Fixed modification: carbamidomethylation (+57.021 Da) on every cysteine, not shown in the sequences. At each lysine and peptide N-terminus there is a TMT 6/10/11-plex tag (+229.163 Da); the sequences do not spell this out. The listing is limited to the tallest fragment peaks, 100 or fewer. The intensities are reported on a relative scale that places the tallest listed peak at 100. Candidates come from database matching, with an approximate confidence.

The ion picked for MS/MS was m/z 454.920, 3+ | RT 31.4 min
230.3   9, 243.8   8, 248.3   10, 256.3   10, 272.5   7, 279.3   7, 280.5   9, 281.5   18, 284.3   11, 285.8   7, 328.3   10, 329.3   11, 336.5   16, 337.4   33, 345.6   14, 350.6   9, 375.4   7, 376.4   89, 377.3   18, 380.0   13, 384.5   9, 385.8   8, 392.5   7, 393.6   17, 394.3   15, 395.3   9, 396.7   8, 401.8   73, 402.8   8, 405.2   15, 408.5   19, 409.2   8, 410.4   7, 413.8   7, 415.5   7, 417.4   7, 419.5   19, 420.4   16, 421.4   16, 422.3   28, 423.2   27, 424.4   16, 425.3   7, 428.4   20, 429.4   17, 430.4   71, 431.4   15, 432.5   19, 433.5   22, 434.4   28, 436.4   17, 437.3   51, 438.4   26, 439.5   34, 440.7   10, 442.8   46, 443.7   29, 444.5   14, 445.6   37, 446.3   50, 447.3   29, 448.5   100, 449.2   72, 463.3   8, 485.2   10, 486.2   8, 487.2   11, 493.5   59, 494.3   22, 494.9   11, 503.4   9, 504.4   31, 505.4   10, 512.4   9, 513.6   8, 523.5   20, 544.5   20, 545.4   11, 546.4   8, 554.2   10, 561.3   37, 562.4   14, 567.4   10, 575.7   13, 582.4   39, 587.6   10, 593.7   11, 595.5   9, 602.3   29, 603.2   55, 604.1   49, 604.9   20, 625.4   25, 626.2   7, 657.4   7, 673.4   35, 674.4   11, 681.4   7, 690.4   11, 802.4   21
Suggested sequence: MSPQEGQK (prob. 0.98)
Formula: C52[13C]8H101N13[15N]2O18S
Theoretical neutral mass: 1361.7379 Da
Intensity explained: 30%
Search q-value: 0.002
From protein: E3 ubiquitin-protein ligase TRIM22 (TRIM22, Q8IYM9)
Peak annotations: 448.5 b2, 376.4 y1, 401.8 b5^2+, 449.2 p-H2O^3+, 430.4 b6^2+, 561.3 y3, 673.4 b4, 337.4 b4^2+, 504.4 y2, 802.4 b5, 377.3 y1 isotope, 562.4 y3 isotope, 674.4 b4 isotope, 690.4 y4, 505.4 y2 isotope

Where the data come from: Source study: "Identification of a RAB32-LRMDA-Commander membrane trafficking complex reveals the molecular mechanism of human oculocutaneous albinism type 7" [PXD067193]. The material is from Homo sapiens. Recorded for this sample: material: GFP-trap pulldown from cultured cells; treatment: GFP-trap pull-down; method: TMT 10plex, high-pH fractionated, SPS-MS3, Proteome Discoverer result file. Digest: trypsin. Fragmentation method: CID. Fragment tolerance: 0.5 m/z.